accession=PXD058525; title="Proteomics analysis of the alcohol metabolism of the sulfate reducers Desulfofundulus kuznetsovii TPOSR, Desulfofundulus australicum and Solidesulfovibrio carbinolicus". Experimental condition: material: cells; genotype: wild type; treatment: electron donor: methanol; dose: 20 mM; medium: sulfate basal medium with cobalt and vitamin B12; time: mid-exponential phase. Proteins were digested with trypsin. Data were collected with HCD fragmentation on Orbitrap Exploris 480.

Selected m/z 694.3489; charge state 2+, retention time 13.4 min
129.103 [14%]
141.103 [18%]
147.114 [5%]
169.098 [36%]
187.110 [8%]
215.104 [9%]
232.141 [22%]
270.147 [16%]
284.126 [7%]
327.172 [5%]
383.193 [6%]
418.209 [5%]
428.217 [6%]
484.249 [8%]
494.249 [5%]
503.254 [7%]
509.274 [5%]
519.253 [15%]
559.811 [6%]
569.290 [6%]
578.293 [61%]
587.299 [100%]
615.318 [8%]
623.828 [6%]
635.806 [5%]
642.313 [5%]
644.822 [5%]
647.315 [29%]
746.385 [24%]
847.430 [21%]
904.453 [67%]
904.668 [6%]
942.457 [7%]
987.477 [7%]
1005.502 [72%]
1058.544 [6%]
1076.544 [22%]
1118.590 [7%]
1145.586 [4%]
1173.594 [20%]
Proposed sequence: VDPATGTVQTADGR [high, 99%]
Calculated monoisotopic mass: 1386.6739 Da
Error: +6.7 ppm
From protein: Geranylgeranyl reductase (C3Y92_01515, A0A4P6HLP4)
Measured neutral mass: 1386.683 Da
Residues the ladder does not order: A11-D12, G13-R14
Marked peaks:
y12^2+ 587.299
y10 1005.502
y9 904.453
y12-H2O^2+ 578.293
PA internal 169.098
y6 647.315
y7 746.385
y11 1076.544
y2 232.141
y8 847.430
y12 1173.594
PA-CO internal 141.103
PAT internal 270.147
y5 519.253
b2 215.104
b5 484.249
a2 187.110
y10^2+ 503.254
DPA internal 284.126
b4 383.193
PATGT internal 428.217
y4 418.209
y13-H2O^2+ 635.806
y10-H2O^2+ 494.249
b7 642.313
y13^2+ 644.822